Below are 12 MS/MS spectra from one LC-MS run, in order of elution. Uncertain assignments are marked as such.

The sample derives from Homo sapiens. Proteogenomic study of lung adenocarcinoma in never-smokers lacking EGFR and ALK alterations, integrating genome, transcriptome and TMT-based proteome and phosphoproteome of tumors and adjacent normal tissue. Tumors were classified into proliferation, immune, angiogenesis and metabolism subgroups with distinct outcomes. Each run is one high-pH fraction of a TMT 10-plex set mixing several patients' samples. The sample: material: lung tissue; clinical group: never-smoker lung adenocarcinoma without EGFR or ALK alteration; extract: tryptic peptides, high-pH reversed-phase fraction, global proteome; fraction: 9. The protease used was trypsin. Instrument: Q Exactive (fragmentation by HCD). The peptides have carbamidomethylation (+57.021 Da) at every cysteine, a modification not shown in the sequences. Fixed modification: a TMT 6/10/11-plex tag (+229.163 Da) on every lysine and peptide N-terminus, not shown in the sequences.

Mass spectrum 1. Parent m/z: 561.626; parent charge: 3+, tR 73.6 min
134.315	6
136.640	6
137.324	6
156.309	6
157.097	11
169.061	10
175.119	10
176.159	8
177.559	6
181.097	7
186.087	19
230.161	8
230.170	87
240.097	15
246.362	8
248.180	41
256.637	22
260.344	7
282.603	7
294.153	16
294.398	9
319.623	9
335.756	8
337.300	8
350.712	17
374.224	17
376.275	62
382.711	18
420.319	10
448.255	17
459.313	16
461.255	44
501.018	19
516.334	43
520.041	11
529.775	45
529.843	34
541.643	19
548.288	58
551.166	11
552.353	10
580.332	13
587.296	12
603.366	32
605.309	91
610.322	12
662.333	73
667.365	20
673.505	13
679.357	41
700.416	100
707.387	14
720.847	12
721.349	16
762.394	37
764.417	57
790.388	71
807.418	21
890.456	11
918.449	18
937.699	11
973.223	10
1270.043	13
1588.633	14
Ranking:
1) SGSSGGQQPSGM[Oxidation]K selected as M+1 [confident]
Chemical formula: C62[13C]8H118N18[15N]2O25S
Share of listed intensity explained: 60%
Bonds covered: 10 of 12
Source protein: MICOS complex subunit MIC25 (CHCHD6, Q9BRQ6)
Peak identities:
y5-CH4SO 700.416
b5 605.309
whole tag 230.170
b6 662.333
b7 790.388
y1 376.275
b4 548.288
y5 764.417
b3 461.255
y3-CH4SO 516.334
a7 762.394
y4-CH4SO 603.366
y4 667.365
y5++ 382.711
b8 918.449
y5-CH4SO++ 350.712
b2 374.224
y2-CH4SO 459.313
y3 580.332
b5-H2O 587.296
a8 890.456

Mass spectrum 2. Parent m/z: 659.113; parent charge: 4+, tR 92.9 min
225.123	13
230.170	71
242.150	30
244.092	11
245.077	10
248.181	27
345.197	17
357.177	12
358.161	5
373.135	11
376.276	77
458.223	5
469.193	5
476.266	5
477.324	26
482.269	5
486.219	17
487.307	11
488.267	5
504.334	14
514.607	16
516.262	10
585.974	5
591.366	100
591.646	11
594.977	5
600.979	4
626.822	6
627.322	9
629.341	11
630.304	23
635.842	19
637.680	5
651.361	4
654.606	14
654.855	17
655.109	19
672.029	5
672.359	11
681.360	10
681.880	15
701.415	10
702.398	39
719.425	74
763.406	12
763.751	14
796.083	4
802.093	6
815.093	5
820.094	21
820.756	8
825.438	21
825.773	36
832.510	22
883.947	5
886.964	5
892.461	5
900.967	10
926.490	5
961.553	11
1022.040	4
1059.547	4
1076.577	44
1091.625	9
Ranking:
1) DGNNPAKN[Deamidated]RDASTLQSQK selected as M+1 [probable]
Chemical formula: C101[13C]12H189N30[15N]3O38
Share of listed intensity explained: 61%
Bonds covered: 11 of 17
Source protein: High mobility group nucleosome-binding domain-containing protein 4 (HMGN4, O00479)
Peak identities:
y3 591.366
y1 376.276
y4 719.425
whole tag 230.170
y4-NH3 702.398
LQ internal 242.150
b4 630.304
y5 832.510
b8++ 635.842
parent-NH3++++ M+2 655.109
b1 345.197
parent-NH3++++ M+1 654.855
b10+++ 514.607
y10++ 681.880
parent-NH3++++ 654.606
y2 504.334
y2-NH3 487.307
y4-H2O 701.415
b3 516.262
b15+++ 681.360
b13++ 900.967
y8 1091.625
b9+++ 476.266
a3 488.267
b13-NH3++ 892.461
b13+++ 600.979

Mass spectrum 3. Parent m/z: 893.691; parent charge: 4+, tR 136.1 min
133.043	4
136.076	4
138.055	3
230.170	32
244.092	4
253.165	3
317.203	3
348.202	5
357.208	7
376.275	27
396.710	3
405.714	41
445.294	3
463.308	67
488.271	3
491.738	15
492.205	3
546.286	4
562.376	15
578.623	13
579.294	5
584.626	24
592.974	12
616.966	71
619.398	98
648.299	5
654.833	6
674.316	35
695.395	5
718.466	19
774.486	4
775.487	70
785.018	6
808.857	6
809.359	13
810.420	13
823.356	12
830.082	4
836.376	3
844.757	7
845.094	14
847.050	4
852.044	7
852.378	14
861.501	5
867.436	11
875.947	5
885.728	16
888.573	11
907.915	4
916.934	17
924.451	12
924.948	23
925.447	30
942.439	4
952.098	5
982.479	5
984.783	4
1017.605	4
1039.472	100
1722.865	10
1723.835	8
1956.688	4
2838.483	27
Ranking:
1) SGNCYLDIRPRGDN[Deamidated]GDTACSNEIGVGVSK selected as M+1 [probable]
Chemical formula: C141[13C]8H242N42[15N]2O53S2
Share of listed intensity explained: 72%
Bonds covered: 18 of 28
Source protein: Fibrillin-1 (FBN1, P35555)
Peak identities:
b7 1039.472
y4 619.398
b14+++ 616.966
y6 775.487
y2 463.308
b16+++ 674.316
whole tag 230.170
b14++ M+1 925.447
y1 376.275
b14++ 924.948
y5 718.466
y3 562.376
b21+++ M+1 852.378
y22+++ M+1 845.094
b13+++ 578.623
b6 924.451
b13++ 867.436
y7 888.573
y15 1722.865
b21+++ 852.044
y22+++ 844.757
b19+++ 785.018
b9++ 654.833
b4 648.299
b25+++ 984.783
immonium Y 136.076
y8 1017.605
immonium C(cam) 133.043
NE internal 244.092
y2-H2O 445.294
b3 488.271
b1 317.203

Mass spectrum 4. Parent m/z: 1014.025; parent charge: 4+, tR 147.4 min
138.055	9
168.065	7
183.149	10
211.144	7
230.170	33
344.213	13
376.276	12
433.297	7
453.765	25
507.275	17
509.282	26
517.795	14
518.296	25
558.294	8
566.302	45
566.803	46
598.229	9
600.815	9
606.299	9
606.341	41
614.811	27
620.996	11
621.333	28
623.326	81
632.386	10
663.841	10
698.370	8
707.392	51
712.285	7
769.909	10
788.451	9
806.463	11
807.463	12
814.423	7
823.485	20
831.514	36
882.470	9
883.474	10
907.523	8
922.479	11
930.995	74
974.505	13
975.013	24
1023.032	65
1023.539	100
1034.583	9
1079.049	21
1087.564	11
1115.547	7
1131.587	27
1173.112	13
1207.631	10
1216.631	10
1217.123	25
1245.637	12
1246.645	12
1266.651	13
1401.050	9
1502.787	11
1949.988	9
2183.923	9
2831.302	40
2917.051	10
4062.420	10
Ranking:
1) NYVTVM[Oxidation]QNNPLTSGLEPSPPQCDYIRPSLTGK selected as M+2 [probable]
2) NYVTVMQNNP[Oxidation]LTSGLEPSPPQCDYIRPSLTGK selected as M+2 [unlikely]
Localization is not certain.
Chemical formula: C171[13C]8H286N44[15N]2O56S2
Share of listed intensity explained: 53%
Bonds covered: 16 of 31
Source protein: SH2/SH3 adapter protein NCK1 (NCK1, P16333)
Peak identities under the best match:
y16++ M+1 1023.539
y14++ 930.995
y16++ 1023.032
b4 707.392
b3 606.341
y6 831.514
whole tag 230.170
y14+++ M+1 621.333
y15++ M+1 975.013
y17-NH3++ 1079.049
b2 507.275
y15++ 974.505
y21++ 1266.651
b1 344.213
b5 M+1 807.463
b9-CH4SO M+1 1246.645
y1 376.276
b9-CH4SO 1245.637
y14+++ 620.996
b5 806.463
y14-NH3++ 922.479
y17++ 1087.564
y9++ 632.386
y11++ 769.909
y20-NH3++ 1207.631
y13++ 882.470
b5-H2O 788.451
PPQCD internal 598.229
y28+++ 1115.547
y2 433.297

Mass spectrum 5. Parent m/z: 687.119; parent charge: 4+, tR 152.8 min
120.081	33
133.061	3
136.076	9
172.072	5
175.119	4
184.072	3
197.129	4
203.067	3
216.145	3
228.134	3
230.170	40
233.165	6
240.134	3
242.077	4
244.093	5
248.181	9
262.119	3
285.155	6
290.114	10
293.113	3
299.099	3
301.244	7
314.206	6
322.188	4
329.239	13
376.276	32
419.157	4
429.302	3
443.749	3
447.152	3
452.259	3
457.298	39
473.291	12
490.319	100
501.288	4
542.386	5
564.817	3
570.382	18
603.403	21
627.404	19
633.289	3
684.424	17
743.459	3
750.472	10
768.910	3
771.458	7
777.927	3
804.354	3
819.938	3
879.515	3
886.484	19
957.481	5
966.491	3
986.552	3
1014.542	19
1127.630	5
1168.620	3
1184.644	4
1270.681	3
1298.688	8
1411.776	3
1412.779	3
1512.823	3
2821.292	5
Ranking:
1) VQLGGSDQLGNIM[Oxidation]SGYEFINK selected as M+1 [probable]
Chemical formula: C115[13C]8H196N28[15N]2O38S
Share of listed intensity explained: 81%
Bonds covered: 17 of 20
Source protein: Tyrosine--tRNA ligase, mitochondrial (YARS2, Q9Y2Z4)
Peak identities:
y2 490.319
whole tag 230.170
b2 457.298
immonium F 120.081
y1 376.276
y3 603.403
b4 627.404
b8 1014.542
b7 886.484
b3 570.382
b5 684.424
b1 329.239
y2-NH3 473.291
y4 750.472
immonium Y 136.076
b11 1298.688
a1 301.244
b6 771.458
LGN internal 285.155
b9 1127.630
a3 542.386
DQ internal 244.093
GN internal 172.072
b10 1184.644
a8 986.552
y5 879.515
b12 M+1 1412.779
a6 743.459
YE internal 293.113
SD internal 203.067
NI internal 228.134
y8-H2O 1168.620
a2 429.302
b12 1411.776

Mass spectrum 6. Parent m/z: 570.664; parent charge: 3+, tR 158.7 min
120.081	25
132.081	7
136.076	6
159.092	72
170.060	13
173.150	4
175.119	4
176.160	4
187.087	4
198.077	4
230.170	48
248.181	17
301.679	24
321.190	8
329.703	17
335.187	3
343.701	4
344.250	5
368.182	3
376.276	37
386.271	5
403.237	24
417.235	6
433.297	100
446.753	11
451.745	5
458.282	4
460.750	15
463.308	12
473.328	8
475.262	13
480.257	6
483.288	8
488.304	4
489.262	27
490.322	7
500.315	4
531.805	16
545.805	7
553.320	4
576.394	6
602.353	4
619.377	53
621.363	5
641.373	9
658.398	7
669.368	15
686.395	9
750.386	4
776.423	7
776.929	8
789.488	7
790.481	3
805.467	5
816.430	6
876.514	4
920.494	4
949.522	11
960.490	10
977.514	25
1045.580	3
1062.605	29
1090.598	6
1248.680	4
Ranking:
1) RGGWFSGLWGK selected as M+1 [confident]
Chemical formula: C76[13C]8H123N19[15N]2O17
Share of listed intensity explained: 71%
Bonds covered: 9 of 10
Source protein: Intermembrane lipid transfer protein VPS13C (VPS13C, Q709C8)
Peak identities:
y2 433.297
immonium W 159.092
y3 619.377
whole tag 230.170
y1 376.276
a8 1062.605
b7++ 489.262
immonium F 120.081
b7 977.514
y3-NH3++ 301.679
b4-NH3 669.368
b6++ 460.750
a7 949.522
b7-NH3 960.490
b4 686.395
b3-NH3 483.288
a4 658.398
y5 789.488
b8++ 545.805
b7-H2O++ 480.257
b5-NH3 816.430
b5++ 417.235
b8 1090.598
b6-H2O++ 451.745
b1 386.271
b4++ 343.701
y9-H2O 1248.680
y3-NH3 602.353
y6 876.514
b6 920.494
b3 500.315
b4-NH3++ 335.187

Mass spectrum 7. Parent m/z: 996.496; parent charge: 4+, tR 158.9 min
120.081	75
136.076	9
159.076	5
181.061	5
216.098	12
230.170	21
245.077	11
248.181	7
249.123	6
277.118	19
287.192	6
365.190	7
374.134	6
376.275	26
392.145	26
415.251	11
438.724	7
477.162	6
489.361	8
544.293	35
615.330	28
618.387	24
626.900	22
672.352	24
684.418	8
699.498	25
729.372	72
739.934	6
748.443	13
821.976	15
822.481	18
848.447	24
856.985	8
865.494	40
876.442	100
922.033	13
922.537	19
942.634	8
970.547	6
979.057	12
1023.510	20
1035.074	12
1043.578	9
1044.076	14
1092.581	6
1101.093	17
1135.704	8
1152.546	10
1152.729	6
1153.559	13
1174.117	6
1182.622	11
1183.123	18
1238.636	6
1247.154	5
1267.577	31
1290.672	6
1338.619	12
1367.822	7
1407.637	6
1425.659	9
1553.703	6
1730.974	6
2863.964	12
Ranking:
1) GQEAGGFFEDASQYDENLSFQDM[Oxidation]NLSRPLLK selected as M+2 [probable]
Chemical formula: C169[13C]8H268N42[15N]2O58S
Share of listed intensity explained: 64%
Bonds covered: 17 of 30
Source protein: Probable ATP-dependent RNA helicase DDX27 (DDX27, Q96GQ7)
Peak identities:
b7 876.442
immonium F 120.081
b6 729.372
b3 544.293
b10 1267.577
b4 615.330
FED internal 392.145
y1 376.275
y4 699.498
a7 848.447
b5 672.352
whole tag 230.170
b8 1023.510
FE internal 277.118
b9 M+1 1153.559
SQ internal 216.098
b11 1338.619
b2 415.251
ED internal 245.077
b9 1152.546
b12 1425.659
immonium Y 136.076
y2 489.361
y6 942.634
y10-CH4SO 1367.822
b12-H2O 1407.637
y8-NH3 1152.729
FE-CO internal 249.123
b13 1553.703
b1 287.192
FED-H2O internal 374.134
AS internal 159.076

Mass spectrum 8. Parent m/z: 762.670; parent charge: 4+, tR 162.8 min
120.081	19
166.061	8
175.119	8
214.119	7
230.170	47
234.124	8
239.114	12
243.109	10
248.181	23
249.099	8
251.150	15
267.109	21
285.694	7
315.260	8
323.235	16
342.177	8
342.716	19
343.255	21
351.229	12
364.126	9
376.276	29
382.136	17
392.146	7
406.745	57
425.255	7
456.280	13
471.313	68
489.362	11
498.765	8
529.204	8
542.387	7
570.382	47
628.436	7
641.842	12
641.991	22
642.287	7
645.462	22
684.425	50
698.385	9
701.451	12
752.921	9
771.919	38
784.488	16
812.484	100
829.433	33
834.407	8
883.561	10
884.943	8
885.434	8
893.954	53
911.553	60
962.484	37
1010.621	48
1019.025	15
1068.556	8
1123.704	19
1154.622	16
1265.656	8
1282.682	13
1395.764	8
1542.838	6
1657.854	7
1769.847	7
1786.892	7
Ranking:
1) LQVNQVVIHEDFIQSCFDRLK selected as M+1 [confident]
Chemical formula: C131[13C]8H222N34[15N]2O38S
Share of listed intensity explained: 84%
Bonds covered: 17 of 20
Source protein: Ubiquitin carboxyl-terminal hydrolase 9X (USP9X, Q93008)
Peak identities:
b5 812.484
b2 471.313
b6 911.553
y12++ 893.954
b4 684.425
b7 1010.621
whole tag 230.170
b3 570.382
y10++ 771.919
y13++ 962.484
y11++ 829.433
y1 376.276
y13+++ 641.991
y3 645.462
HE internal 267.109
b1 343.255
b8 1123.704
immonium F 120.081
HED internal 382.136
y3++ 323.235
y7 1154.622
a5 784.488
y14++ 1019.025
IH internal 251.150
y8 1282.682
y8++ 641.842
HE-CO internal 239.114
y2 489.362
NQ internal 243.109
a6 883.561
b11++ 752.921
HED-H2O internal 364.126
y9++ 698.385
y8-NH3 1265.656
y12-NH3++ 885.434
HE-H2O internal 249.099
y12-H2O++ 884.943
y15++ 1068.556
y9 1395.764
HEDF internal 529.204
QVN internal 342.177
a1 315.260
y11 1657.854
a3 542.387
y3-NH3 628.436
VN internal 214.119
EDF internal 392.146
y12 1786.892
y10 1542.838

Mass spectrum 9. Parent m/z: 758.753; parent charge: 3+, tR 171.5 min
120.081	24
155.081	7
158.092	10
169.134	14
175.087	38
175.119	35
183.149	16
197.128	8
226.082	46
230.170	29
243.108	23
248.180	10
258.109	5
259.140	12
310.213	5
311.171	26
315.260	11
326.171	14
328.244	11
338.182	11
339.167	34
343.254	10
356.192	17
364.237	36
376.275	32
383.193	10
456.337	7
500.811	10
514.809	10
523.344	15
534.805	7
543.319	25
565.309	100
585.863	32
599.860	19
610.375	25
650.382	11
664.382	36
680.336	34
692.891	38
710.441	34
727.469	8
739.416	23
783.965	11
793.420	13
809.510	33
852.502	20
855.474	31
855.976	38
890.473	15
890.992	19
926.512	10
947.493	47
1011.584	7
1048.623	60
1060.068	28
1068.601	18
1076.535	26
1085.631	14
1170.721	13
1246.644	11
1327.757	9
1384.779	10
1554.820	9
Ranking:
1) LIRDVW[Oxidation]GIEGPIDAAFTR [likely]
Peak identities:
y5 565.309
y9 947.493
b10++ 692.891
b13++ M+1 855.976
b4++ 364.237
b9++ 664.382
y1 175.119
b4-NH3 710.441
y6 680.336
b5-NH3 809.510
b13++ 855.474
whole tag 230.170
y10 1076.535
b7++ 543.319
immonium F 120.081
b8++ 599.860
b14++ 890.992
b7-NH3 1068.601
y8 890.473
PID internal 326.171
b7 1085.631
y7 793.420
y2-NH3 259.140
a1 315.260
y12 1246.644
b10 1384.779
b6++ 514.809
b1 343.254
b15++ 926.512
y1-NH3 158.092
GPID internal 383.193
b9 1327.757
b4 727.469
b6-NH3 1011.584
b2 456.337
GP internal 155.081
b7-NH3++ 534.805
DAA internal 258.109

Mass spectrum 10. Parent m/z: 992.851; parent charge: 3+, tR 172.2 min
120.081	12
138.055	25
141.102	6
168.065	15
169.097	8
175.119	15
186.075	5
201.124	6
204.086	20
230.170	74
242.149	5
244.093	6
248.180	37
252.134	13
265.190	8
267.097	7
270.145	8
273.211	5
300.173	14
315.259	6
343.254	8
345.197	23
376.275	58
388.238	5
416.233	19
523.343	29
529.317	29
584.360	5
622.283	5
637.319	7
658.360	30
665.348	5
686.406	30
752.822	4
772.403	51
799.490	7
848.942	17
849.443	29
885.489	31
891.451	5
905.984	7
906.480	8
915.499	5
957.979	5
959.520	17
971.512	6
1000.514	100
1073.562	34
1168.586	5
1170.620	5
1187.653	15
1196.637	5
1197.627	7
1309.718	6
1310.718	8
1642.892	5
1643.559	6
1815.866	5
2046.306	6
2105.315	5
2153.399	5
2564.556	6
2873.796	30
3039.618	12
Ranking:
1) DALENIDPATQMM[Oxidation]ILNCIYFK selected as M+2 [possible]
2) DALENIDPATQM[Oxidation]MILNCIYFK selected as M+2 [possible]
Localization is not certain.
Source protein: Heparin cofactor 2 (SERPIND1, P05546)
Peak identities under the best match:
b7 1000.514
whole tag 230.170
y1 376.275
b5 772.403
y6 1073.562
b6 885.489
b4 658.360
y3 686.406
b3 529.317
y2 523.343
b1 345.197
b2 416.233
y5 959.520
PAT-H2O internal 252.134
immonium F 120.081
PA internal 169.097
PAT internal 270.145
y4 799.490
PA-CO internal 141.102
EN internal 244.093
a2 388.238

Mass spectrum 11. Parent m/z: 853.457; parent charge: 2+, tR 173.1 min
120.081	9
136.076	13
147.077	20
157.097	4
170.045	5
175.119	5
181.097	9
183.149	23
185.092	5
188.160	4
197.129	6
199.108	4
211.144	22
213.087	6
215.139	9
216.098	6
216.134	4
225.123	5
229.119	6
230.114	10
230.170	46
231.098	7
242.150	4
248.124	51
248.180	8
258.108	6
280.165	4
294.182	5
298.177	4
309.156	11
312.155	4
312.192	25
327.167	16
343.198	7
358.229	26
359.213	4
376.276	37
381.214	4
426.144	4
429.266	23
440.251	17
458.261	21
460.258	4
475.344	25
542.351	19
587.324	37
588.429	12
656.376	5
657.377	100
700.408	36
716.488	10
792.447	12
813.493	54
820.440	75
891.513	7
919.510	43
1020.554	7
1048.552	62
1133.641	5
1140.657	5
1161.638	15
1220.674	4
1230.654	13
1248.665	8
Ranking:
1) QALDYVELSPLTQ [probable]
Chemical formula: C74[13C]4H125N16[15N]O25
Share of listed intensity explained: 68%
Bonds covered: 11 of 12
Source protein: TRIO and F-actin-binding protein (TRIOBP, Q9H2D6)
Cleavage: one end was not made by the enzyme
Peak identities:
b4 657.377
b5 820.440
b7 1048.552
y2 248.124
whole tag 230.170
b6 919.510
b1 358.229
PLT internal 312.192
b2 429.266
PL-CO internal 183.149
PL internal 211.144
y4 458.261
y1 147.077
b3 542.351
y4-H2O 440.251
b8 1161.638
immonium Y 136.076
b9-H2O 1230.654
a5 792.447
y2-H2O 230.114
LT internal 215.139
b9 1248.665
a7 1020.554
y2-NH3 231.098
a6 891.513
y3-H2O 343.198
LD internal 229.119
LT-H2O internal 197.129
PLT-H2O internal 294.182
a8 1133.641
SP internal 185.092
a9 1220.674
LSP internal 298.177
SP-CO internal 157.097
LSP-H2O internal 280.165

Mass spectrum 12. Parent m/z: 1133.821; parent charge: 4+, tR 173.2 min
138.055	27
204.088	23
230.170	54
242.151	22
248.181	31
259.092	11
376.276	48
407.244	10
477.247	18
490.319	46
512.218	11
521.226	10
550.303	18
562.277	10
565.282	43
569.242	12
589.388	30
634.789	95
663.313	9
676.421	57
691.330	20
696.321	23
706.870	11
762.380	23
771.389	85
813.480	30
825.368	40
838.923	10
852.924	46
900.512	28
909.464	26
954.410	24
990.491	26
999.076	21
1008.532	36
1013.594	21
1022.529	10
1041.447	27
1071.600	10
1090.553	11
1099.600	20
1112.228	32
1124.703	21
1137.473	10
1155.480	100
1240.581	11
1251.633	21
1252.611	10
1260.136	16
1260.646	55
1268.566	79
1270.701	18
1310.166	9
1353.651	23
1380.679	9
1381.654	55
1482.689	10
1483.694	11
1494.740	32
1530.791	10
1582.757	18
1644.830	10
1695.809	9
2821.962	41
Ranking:
1) YGDMEESNLLIQMSAVPLEHGEVIDCVQELSHSVNK selected as M+3 [confident]
Chemical formula: C189[13C]8H316N48[15N]2O65S3
Share of listed intensity explained: 56%
Bonds covered: 20 of 35
Source protein: Conserved oligomeric Golgi complex subunit 7 (COG7, P83436)
Peak identities:
b8 1155.480
b9 1268.566
y4 676.421
b10 1381.654
y20++ M+1 1260.646
whole tag 230.170
y1 376.276
y2 490.319
b3 565.282
b5 825.368
b11 1494.740
y5 813.480
y3 589.388
y6 900.512
b7 1041.447
b6 954.410
b4 696.321
a10 1353.651
IQ internal 242.151
y20-NH3++ 1251.633
y7 1013.594
y9 1270.701
PLEH internal 477.247
y20++ 1260.136
a9 1240.581
y17++ 1090.553
EE internal 259.092
y12 1644.830
b8-H2O 1137.473
y5++ 407.244
PLEHGE internal 663.313